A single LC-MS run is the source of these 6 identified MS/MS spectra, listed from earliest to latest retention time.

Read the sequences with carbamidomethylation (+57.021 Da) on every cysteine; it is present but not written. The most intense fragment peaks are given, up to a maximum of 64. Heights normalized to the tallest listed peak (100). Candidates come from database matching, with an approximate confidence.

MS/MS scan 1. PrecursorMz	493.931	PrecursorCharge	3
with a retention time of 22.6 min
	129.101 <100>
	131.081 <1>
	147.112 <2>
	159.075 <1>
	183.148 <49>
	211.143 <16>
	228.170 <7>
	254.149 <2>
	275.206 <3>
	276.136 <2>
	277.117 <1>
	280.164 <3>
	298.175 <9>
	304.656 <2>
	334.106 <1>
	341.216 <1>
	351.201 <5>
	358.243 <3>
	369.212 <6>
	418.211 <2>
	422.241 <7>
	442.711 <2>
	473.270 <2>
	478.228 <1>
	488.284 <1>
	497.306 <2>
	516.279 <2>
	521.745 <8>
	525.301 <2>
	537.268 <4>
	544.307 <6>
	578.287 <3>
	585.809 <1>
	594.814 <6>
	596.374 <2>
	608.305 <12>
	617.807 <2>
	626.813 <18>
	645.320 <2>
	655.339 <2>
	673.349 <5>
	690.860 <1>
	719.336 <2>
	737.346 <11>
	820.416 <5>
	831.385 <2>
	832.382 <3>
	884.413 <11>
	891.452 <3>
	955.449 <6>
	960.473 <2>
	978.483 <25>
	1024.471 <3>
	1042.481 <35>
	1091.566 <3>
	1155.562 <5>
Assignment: VKPISAFEADM[Oxidation]KK (99%)
Chemical formula: C66H110N16O20S | Theoretical neutral mass: 1478.7803 Da | Order taken from the database: none
Annotated peaks:
147.112,y1+
275.206,y2+
422.241,y3+
537.268,y4+
608.305,y5+
304.656,y5++
737.346,y6+
884.413,y7+
442.711,y7++
955.449,y8+
478.228,y8++
1042.481,y9+
521.745,y9++
1155.562,y10+
578.287,y10++
626.813,y11++
418.211,y11+++
690.860,y12++
228.170,b2+
596.374,b6+
129.101,y1-H2O+
358.243,y3-CH4SO+
473.270,y4-CH4SO+
544.307,y5-CH4SO+
673.349,y6-CH4SO+
719.336,y6-H2O+
820.416,y7-CH4SO+
891.452,y8-CH4SO+
978.483,y9-CH4SO+
1024.471,y9-H2O+
1091.566,y10-CH4SO+
594.814,y11-CH4SO++
617.807,y11-H2O++
211.143,b2-NH3+
280.164,int. PIS-H2O
298.175,int. PIS
334.106,int. ADM[Oxidation]
369.212,int. PISA
516.279,int. PISAF
645.320,int. PISAFE

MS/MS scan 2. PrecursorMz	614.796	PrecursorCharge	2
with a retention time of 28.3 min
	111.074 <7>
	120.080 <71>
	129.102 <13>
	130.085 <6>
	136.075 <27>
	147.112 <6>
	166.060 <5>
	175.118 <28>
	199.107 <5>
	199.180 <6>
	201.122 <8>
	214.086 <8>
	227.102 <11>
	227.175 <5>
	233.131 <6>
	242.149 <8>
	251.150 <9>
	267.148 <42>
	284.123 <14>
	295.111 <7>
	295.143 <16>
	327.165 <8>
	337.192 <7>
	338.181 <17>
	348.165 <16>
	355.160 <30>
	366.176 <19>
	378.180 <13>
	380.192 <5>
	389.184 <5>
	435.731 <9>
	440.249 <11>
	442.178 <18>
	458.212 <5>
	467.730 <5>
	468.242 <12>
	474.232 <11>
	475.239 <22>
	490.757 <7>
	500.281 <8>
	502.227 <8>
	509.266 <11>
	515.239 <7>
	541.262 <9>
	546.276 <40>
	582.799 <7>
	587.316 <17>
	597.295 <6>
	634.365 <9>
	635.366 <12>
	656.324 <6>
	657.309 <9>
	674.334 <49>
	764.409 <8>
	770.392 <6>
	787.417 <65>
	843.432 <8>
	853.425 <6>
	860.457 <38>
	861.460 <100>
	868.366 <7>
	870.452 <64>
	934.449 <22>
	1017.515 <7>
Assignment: FFM[Oxidation]LQAHYR (99%)
Chemical formula: C58H81N15O13S | Theoretical neutral mass: 1227.5859 Da | Order taken from the database: none
Annotated peaks:
175.118,y1+
338.181,y2+
475.239,y3+
546.276,y4+
674.334,y5+
787.417,y6+
934.449,y7+
467.730,y7++
541.262,y8++
295.143,b2+
442.178,b3+
458.212,y3-NH3+
657.309,y5-NH3+
770.392,y6-NH3+
870.452,y7-CH4SO+
435.731,y7-CH4SO++
1017.515,y8-CH4SO+
509.266,y8-CH4SO++
378.180,b3-CH4SO+
267.148,a2+
582.799,prec-CH4SO++
242.149,int. LQ
295.111,int. FM[Oxidation]
389.184,int. M[Oxidation]LQ
120.080,imm. F
136.075,imm. Y

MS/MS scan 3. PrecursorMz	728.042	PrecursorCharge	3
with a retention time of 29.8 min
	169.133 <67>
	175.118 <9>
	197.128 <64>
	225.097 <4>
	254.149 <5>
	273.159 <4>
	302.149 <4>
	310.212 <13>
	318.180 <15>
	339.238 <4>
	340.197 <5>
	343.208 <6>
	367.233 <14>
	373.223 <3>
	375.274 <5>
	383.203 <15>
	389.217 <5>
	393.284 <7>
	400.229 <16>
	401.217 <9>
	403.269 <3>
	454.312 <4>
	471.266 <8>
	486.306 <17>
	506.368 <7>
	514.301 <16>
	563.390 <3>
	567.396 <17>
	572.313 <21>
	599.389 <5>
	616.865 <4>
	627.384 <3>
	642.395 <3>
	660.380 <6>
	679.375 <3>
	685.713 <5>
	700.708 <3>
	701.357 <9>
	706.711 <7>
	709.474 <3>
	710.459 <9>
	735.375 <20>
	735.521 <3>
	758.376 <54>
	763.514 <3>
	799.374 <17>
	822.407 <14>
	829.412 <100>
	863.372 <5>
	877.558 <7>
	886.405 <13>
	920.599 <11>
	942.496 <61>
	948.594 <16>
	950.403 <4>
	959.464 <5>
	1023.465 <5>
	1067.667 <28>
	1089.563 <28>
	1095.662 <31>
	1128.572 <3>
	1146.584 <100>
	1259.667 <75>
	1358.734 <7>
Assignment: RALILPVGGAFHSPM[Oxidation]M[Oxidation]EPAR (90%)
Chemical formula: C96H156N28O26S2 | Theoretical neutral mass: 2181.1187 Da | Order taken from the database: R1-I4, P6-V7, P14-E17, P18-A19
Annotated peaks:
175.118,y1+
343.208,y3+
863.372,y7+
950.403,y8+
454.312,b4+
567.396,b5+
763.514,b7+
877.558,b9+
948.594,b10+
1095.662,b11+
616.865,b12++
660.380,b13++
799.374,y7-CH4SO+
886.405,y8-CH4SO+
1023.465,y9-CH4SO+
735.521,a7+
920.599,a10+
1067.667,a11+
706.711,prec-CH4SO+++

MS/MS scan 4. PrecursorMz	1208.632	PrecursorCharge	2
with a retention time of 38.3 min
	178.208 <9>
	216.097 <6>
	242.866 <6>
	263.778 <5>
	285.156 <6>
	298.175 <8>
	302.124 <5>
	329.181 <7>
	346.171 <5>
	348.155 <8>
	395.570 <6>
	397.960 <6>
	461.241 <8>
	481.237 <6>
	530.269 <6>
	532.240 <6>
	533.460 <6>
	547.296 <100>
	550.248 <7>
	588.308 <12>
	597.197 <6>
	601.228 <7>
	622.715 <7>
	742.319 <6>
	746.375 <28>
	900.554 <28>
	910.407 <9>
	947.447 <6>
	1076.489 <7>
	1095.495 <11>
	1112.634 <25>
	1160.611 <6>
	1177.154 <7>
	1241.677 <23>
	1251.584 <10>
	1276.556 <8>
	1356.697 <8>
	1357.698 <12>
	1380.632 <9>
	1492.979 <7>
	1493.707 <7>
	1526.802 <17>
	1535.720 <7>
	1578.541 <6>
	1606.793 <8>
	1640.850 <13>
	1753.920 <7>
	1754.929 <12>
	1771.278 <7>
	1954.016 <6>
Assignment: TTIM[Oxidation]SIINGLDEPDTGQVVLRK (90%)
Chemical formula: C103H178N28O36S | Theoretical neutral mass: 2415.2679 Da | Order taken from the database: T1-M4, G9-L10, P13-D14, T15-K22
Annotated peaks:
900.554,y8+
1112.634,y10+
1241.677,y11+
1356.697,y12+
1526.802,y14+
1640.850,y15+
1753.920,y16+
1954.016,y18+
550.248,b5+
298.175,b3-H2O+
532.240,b5-H2O+
348.155,int. IM[Oxidation]S
461.241,int. IM[Oxidation]SI
1357.698,y12+ M+1
1754.929,y16+ M+1
Probable co-eluting peptide: NTLVNGGGVILEGVYADGTPNTTR (2+), giving b2+ 216.097, b3+ 329.181, y5+ 588.308, y7+ 746.375, y10+ 1095.495, y12+ 1251.584, y13+ 1380.632, y14+ 1493.707, y15+ 1606.793

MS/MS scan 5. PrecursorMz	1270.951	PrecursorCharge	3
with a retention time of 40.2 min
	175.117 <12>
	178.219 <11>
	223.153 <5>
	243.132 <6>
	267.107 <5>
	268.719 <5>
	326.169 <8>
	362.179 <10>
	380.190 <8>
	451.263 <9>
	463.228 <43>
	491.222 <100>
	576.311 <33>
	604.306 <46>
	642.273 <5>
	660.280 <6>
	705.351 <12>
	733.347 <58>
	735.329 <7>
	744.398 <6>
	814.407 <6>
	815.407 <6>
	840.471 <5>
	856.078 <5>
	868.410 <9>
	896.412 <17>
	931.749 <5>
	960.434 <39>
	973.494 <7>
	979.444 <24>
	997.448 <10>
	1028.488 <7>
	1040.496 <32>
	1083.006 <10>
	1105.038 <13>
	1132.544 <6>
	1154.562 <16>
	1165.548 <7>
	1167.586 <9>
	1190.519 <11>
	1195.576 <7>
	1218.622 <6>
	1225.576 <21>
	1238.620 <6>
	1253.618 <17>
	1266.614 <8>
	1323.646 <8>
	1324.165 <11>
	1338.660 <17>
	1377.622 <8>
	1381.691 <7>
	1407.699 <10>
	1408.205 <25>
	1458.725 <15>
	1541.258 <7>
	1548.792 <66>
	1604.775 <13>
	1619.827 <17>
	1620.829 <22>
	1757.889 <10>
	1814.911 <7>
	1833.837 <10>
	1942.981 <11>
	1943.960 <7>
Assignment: [Gln->pyro-Glu]-QLEHIEYTPAPDIIHEGAGHAPIIANPEYAEYLR (90%)
Chemical formula: C174H256N44O53 | Theoretical neutral mass: 3809.8689 Da | Order taken from the database: Q1-H4, P9-A10, P11-D12, I13-H20, P22-I23, A25-N26, P27-E28, Y29-E31, Y32-L33
Annotated peaks:
175.117,y1+
451.263,y3+
814.407,y6+
1040.496,y8+
1225.576,y10+
1338.660,y11+
1548.792,y13+
1619.827,y14+
1323.646,y24++
1407.699,y26++
491.222,b4+
604.306,b5+
733.347,b6+
896.412,b7+
997.448,b8+
1165.548,b10+
1377.622,b12+
463.228,y7-H2O++
1266.614,y23-NH3++
979.444,b8-H2O+
326.169,a3+
576.311,a5+
705.351,a6+
868.410,a7+
243.132,int. LE
267.107,int. EH
362.179,int. LEH-H2O
380.190,int. LEH
815.407,y6+ M+1
1408.205,y26++ M+1
1620.829,y14+ M+1

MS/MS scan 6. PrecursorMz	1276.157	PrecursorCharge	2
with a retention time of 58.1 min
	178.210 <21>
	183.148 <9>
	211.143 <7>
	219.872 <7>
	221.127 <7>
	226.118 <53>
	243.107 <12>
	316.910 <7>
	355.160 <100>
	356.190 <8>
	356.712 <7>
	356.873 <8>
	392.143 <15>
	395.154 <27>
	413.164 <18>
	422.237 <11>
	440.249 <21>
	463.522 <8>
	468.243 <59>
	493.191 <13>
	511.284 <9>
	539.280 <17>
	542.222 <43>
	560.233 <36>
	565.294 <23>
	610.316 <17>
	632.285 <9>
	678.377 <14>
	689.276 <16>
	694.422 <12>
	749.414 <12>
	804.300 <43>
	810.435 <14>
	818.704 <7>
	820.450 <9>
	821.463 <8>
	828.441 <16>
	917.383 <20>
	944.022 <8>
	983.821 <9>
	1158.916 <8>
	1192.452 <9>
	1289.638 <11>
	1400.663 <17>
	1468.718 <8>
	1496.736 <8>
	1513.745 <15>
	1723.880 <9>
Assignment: [Gln->pyro-Glu]-QAETFEDLLKNQIPLPQEIAATV (90%)
Chemical formula: C115H183N27O38 | Theoretical neutral mass: 2550.3217 Da | Order taken from the database: Q1-T4, L9-Q12, P14-L15, P16-V23
Annotated peaks:
828.441,y8+
413.164,b4+
560.233,b5+
689.276,b6+
804.300,b7+
917.383,b8+
1400.663,b12+
1513.745,b13+
1723.880,b15+
810.435,y8-H2O+
395.154,b4-H2O+
542.222,b5-H2O+
355.160,int. PQE
356.190,int. NQI
392.143,int. FED
468.243,int. LPQE
493.191,int. TFED
539.280,int. PQEIA
565.294,int. PLPQE
610.316,int. PQEIAA
678.377,int. PLPQEI

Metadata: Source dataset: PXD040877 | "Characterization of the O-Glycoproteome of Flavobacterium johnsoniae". Derived from Flavobacterium johnsoniae UW101. Recorded for this sample: strain: UW101; material: soluble fraction; extract: SDS-PAGE gel bands, trypsin digest. Digest: trypsin. MS used: Orbitrap Fusion Lumos.